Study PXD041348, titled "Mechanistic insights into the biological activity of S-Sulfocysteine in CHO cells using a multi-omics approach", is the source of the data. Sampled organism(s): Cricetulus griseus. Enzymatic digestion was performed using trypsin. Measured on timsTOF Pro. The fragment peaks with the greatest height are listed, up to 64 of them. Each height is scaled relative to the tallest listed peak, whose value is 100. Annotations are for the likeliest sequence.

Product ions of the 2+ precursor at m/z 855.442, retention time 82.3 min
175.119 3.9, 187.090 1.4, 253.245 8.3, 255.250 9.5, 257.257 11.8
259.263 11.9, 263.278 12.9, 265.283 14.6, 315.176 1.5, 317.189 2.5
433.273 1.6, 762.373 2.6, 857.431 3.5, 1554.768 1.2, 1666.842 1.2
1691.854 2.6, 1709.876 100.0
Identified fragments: 175.119 is y(1); 762.373 is y(7); 433.273 is b(1); 1709.876 is parent
Top hit: (tmtpro)-QIWTDEGSVSQR
ID confidence: 0.90
Formula: C67[13C]7H117N19[15N]2O25; Intensity explained: 57%; Backbone bonds with an ion: 3 of 11; Source protein: Aminopeptidase (Erap1, A0A9J7FHF3); Residues: 715-726; Stretches of unproven order: I2-D5, E6-Q11